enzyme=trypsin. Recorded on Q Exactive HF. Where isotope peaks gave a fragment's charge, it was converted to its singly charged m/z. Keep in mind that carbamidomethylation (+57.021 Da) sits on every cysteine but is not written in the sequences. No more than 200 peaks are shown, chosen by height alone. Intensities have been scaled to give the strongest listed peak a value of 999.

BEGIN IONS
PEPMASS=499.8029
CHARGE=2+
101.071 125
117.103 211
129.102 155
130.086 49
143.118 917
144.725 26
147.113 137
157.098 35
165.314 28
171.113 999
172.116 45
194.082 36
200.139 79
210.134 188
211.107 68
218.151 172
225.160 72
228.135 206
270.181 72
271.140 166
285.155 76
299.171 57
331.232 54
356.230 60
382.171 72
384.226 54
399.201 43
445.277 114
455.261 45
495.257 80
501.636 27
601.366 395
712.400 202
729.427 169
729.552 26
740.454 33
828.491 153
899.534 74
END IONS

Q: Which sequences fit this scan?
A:
- VAVQGVNIAK (confidence 99%)

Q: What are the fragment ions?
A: 171.113 (b2) | 143.118 (a2) | 601.366 (y6) | 228.135 (internal-VQ) | 712.400 (y7-NH3) | 218.151 (y2) | 729.427 (y7) | 271.140 (internal-GVN) | 129.102 (y1-H2O) | 828.491 (y8) | 147.113 (y1) | 101.071 (immonium Q) | 445.277 (y4) | 200.139 (y2-H2O) | 285.155 (internal-VQG) | 899.534 (y9) | 270.181 (b3) | 299.171 (internal-AVQ) | 384.226 (internal-VQGV) | 331.232 (y3) | 130.086 (y1-NH3) | 172.116 (b2 iso1) | 455.261 (b5) | 399.201 (internal-QGVN) | 157.098 (internal-GV)